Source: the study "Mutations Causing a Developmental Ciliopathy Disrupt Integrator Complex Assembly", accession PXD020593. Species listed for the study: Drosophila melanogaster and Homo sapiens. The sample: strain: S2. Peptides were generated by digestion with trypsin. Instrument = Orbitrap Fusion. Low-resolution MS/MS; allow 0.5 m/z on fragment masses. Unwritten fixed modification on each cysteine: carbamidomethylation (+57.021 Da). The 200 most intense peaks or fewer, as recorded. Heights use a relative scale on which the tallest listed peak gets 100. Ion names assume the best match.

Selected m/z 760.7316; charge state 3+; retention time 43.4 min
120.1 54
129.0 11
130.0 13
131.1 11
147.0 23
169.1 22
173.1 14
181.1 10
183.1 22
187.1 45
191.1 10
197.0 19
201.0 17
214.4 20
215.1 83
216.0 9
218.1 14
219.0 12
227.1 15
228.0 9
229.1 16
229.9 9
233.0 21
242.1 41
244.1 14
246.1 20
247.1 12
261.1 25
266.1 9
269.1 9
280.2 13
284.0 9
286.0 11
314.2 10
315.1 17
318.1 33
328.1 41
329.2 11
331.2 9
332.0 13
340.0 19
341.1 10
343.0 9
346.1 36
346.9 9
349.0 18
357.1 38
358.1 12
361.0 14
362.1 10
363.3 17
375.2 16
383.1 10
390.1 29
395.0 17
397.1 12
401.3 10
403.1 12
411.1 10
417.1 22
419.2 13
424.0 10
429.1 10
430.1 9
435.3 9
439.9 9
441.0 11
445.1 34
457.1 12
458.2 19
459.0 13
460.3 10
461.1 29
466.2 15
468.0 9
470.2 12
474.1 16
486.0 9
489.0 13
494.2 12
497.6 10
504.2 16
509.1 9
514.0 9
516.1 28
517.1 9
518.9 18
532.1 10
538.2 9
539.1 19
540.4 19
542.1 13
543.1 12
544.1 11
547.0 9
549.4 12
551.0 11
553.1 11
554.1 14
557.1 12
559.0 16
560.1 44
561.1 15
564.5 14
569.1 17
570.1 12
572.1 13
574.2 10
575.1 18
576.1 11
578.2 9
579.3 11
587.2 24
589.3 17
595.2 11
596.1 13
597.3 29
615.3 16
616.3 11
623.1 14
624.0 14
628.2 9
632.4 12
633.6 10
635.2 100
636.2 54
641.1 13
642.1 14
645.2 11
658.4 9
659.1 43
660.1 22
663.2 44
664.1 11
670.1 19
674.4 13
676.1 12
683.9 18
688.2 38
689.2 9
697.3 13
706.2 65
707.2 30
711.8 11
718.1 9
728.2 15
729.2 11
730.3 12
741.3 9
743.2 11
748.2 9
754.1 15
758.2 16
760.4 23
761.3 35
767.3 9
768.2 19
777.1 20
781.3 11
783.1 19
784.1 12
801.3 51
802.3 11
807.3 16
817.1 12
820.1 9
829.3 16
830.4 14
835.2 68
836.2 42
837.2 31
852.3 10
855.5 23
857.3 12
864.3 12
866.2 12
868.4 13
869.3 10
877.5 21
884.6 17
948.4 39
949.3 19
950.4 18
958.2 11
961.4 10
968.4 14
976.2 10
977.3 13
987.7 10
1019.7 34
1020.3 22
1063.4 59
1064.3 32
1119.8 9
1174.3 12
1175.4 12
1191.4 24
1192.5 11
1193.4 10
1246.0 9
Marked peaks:
* 120.1 = imm. F
* 147.0 = y1+
* 187.1 = a2+
* 215.1 = b2+
* 246.1 = y2+
* 314.2 = b3+
* 318.1 = y5++
* 375.2 = y3+
* 411.1 = b4+
* 538.2 = y4+
* 635.2 = y5+
* 636.2 = y5+ M+1
* 659.1 = b6+
* 660.1 = b6+ M+1
* 706.2 = y6+
* 707.2 = y6+ M+1
* 758.2 = b7+
* 829.3 = b8+
* 835.2 = y7+
* 836.2 = y7+ M+1
* 948.4 = y8+
* 949.3 = y8+ M+1
* 1063.4 = y9+
* 1064.3 = y9+ M+1
* 1191.4 = y10+
* 1192.5 = y10+ M+1
Best candidate: VDVPTFVAFLQDLEAPYEVK
Certainty: 99%
Mods: none; Molecular formula: C108H162N22O32; Calculated mass: 2279.1726 Da; Share of listed intensity explained: 26%; Protein's organism: Drosophila melanogaster; Order not fixed by the main ion series: V1-D2, T5-F6, F9-L10